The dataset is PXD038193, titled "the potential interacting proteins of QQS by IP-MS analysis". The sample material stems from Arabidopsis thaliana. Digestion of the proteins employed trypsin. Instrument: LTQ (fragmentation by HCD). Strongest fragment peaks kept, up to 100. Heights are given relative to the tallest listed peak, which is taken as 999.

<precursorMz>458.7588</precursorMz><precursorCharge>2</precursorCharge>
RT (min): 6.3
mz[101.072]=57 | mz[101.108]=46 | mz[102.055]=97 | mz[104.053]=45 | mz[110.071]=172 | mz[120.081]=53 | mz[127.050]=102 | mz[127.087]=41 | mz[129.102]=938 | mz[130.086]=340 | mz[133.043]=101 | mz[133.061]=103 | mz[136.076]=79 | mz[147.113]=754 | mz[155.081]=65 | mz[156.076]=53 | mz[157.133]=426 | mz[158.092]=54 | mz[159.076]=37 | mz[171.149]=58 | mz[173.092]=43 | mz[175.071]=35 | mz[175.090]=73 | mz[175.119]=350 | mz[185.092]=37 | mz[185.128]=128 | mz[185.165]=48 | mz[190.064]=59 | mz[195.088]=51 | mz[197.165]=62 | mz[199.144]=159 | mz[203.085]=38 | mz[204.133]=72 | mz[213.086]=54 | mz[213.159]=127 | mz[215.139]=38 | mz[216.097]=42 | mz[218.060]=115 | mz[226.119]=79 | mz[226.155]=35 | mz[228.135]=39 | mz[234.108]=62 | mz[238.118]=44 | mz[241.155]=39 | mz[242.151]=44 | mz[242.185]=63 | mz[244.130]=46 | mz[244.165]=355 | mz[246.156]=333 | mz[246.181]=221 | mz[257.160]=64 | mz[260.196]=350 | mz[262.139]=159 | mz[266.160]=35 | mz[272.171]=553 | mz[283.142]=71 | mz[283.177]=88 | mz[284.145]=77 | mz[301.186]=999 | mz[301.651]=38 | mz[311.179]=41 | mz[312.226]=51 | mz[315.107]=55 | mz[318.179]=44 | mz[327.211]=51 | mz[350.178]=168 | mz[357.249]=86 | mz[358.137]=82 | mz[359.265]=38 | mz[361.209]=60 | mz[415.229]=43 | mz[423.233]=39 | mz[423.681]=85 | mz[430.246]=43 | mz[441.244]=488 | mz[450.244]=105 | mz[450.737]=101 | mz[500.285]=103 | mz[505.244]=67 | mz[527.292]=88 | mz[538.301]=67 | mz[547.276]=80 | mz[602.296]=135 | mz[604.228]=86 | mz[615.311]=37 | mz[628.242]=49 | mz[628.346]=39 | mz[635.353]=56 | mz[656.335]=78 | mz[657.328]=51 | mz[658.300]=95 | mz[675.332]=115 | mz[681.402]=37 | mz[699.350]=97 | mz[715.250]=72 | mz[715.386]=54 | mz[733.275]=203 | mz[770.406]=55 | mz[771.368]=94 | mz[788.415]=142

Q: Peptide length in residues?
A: Peptide length = 8 residues.

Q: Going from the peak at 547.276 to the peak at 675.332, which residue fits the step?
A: Spacing 128.056 -> glutamine (Q), residue mass 128.059.

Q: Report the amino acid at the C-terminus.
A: It is lysine (K).

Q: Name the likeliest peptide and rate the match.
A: KLQGEVDK
Probability: 0.99
Other possibilities: none in contention

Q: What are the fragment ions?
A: 147.113 is y1; 262.139 is y2; 361.209 is y3; 547.276 is y5; 675.332 is y6; 788.415 is y7; 242.185 is b2; 770.406 is b7; 129.102 is y1-H2O; 130.086 is y1-NH3; 244.130 is y2-H2O; 657.328 is y6-H2O; 658.300 is y6-NH3; 538.301 is b5-H2O; 101.108 is a1; 450.244 is precursor-NH3++; 101.072 is imm Q; 102.055 is imm E

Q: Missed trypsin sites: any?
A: 1 found, after K1.

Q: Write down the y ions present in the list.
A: y1, y2, y3, y5, y6 and y7.

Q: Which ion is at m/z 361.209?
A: The ion observed at m/z 361.209 is y3. It represents the last 3 residues (VDK), charge 1+.